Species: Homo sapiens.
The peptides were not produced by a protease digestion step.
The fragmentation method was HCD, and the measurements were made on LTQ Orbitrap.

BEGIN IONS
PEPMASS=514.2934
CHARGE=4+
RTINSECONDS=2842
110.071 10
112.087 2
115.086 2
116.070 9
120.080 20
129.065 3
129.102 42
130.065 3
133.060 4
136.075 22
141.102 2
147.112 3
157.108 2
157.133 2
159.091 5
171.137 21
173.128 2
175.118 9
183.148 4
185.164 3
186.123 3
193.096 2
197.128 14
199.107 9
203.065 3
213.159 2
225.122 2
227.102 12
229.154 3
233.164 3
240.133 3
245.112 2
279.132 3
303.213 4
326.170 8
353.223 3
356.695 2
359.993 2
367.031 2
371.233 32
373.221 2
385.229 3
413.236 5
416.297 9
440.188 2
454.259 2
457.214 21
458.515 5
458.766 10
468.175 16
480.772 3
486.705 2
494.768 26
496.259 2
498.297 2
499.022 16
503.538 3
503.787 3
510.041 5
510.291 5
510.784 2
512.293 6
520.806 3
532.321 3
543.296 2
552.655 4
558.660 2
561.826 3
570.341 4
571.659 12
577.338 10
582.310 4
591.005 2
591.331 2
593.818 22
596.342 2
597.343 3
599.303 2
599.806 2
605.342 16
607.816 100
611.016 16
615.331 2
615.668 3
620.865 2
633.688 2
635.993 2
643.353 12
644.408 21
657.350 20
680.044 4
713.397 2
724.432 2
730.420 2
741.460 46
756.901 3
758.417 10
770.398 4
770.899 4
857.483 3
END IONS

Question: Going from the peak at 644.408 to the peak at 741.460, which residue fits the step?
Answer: The gap equals 97.052 and corresponds to proline (P), which has a residue mass of 97.053.

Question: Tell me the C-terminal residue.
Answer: R, arginine.

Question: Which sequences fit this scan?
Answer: RGQDVRLYPEVPEVLKR
Match probability: 99%

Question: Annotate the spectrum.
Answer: 175.118 = y1, 303.213 = y2, 416.297 = y3, 644.408 = y5, 741.460 = y6, 371.233 = y6^2+, 571.659 = y14^3+, 457.214 = b4, 356.695 = b6^2+, 413.236 = b7^2+, 494.768 = b8^2+, 543.296 = b9^2+, 607.816 = b10^2+, 657.350 = b11^2+, 770.398 = b13^2+, 157.108 = y1-H2O, 724.432 = y6-NH3, 440.188 = b4-NH3, 599.303 = b10-NH3^2+, 185.164 = int. VL-CO, 197.128 = int. VP, 199.107 = int. PE-CO, 213.159 = int. VL, 227.102 = int. PE, 326.170 = int. PEV, 532.321 = int. VRLY, 112.087 = imm. R-NH3, 136.075 = imm. Y, 599.806 = b10-NH3^2+ iso1, 770.899 = b13^2+ iso1

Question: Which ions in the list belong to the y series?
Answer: y1, y2, y3, y5, y6 and y14.

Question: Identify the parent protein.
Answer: Magnesium-dependent phosphatase 1 (MDP1, Q86V88), residues 41 to 57.